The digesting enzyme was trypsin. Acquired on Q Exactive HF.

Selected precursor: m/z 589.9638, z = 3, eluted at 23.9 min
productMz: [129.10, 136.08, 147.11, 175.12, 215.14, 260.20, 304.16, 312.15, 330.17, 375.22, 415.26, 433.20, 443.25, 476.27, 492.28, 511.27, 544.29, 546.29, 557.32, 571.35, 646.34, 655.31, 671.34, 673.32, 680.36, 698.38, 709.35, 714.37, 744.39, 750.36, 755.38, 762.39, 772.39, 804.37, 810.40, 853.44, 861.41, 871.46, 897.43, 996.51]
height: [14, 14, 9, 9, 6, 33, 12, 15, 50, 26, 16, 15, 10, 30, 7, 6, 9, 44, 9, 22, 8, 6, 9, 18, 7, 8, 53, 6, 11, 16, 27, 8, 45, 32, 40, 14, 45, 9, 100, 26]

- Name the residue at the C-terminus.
  It is arginine (R).

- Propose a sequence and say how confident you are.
  GKVDTN(deam)GVVSTYLEER
Confidence in the match: 0.90
Competing matches: n/a

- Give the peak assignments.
  immonium Y: 136.08
y(1): 175.12
y(2): 304.16
y(3): 433.20
y(4): 546.29
b(7)-H2O: 655.31
b(7): 673.32
y(5): 709.35
a(8): 744.39
b(8): 772.39
y(6): 810.40
b(9)-H2O: 853.44
b(9): 871.46
y(7): 897.43
y(8): 996.51

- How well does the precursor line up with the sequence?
  Calculation gives m/z 589.9635, hence an error of +0.5 ppm.

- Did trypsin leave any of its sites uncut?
  Number missed: 1, directly after K2.